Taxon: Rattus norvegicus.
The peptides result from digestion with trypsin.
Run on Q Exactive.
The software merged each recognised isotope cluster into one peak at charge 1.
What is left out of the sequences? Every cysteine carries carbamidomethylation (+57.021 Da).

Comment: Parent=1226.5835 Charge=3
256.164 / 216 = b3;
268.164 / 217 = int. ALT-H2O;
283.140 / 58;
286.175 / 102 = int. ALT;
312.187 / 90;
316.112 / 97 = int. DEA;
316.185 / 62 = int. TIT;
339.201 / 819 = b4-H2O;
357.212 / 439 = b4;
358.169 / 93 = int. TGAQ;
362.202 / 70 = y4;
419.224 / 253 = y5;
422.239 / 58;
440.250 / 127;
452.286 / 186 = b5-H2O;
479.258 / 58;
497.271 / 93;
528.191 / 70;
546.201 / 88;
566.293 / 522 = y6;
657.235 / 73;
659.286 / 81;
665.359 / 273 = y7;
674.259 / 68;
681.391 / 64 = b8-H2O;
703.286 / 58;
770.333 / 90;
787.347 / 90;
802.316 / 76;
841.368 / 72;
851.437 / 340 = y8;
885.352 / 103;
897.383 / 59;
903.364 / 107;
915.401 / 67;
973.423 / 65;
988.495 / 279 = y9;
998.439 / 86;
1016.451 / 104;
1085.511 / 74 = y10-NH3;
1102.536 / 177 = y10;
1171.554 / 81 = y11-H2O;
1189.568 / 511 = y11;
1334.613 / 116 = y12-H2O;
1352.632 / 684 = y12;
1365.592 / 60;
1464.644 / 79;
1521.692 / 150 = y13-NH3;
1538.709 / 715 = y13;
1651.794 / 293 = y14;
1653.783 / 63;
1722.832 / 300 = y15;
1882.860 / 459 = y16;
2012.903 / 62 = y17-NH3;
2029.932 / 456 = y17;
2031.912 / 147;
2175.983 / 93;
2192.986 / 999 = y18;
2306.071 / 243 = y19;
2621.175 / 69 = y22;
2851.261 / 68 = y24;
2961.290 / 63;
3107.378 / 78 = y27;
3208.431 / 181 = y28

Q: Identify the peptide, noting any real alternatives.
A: {"AALTITGAQTEDEAIYFCALWYSNHWVFGGGTK": 0.99}

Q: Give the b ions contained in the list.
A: b3 and b4.

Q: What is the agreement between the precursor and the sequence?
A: Compared with the calculated m/z (1226.5838), the error amounts to -0.3 ppm.